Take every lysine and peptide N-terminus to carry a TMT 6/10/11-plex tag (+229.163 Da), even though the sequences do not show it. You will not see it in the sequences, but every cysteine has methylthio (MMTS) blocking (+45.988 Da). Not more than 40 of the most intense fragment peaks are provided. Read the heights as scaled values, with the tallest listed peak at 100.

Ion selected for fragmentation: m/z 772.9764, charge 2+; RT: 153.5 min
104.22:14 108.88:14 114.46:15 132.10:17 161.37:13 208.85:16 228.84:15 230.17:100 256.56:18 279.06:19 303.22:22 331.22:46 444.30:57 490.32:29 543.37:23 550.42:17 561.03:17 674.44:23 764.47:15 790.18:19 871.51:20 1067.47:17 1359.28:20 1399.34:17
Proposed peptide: TLVQAEALNK
Certainty: confident
PTMs: only the fixed ones; Chemical formula: C63[13C]8H123N15[15N]2O20; Calculated monoisotopic mass: 1543.9339 Da; Error: +2.8 ppm; Intensity explained: 55%; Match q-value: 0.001; Protein: Adenylate kinase 4, mitochondrial (AK4, G1SYD2); Organism: Oryctolagus cuniculus; Order taken from the database: Q4-E6, A7-L8, N9-K10
Peak labels: 230.17 is intact tag, 303.22 is a1, 331.22 is b1, 444.30 is b2, 490.32 is y2, 543.37 is b3, 674.44 is y4, 871.51 is b6

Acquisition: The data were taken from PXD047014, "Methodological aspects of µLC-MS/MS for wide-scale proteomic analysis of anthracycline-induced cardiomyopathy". The material is from Oryctolagus cuniculus. Conditions of this sample: strain: New Zealand White; material: left ventricular myocardium; tmt channels: daunorubicin-treated and saline control, 3 animals each. Digestion enzyme: trypsin. Setup: Q Exactive, HCD.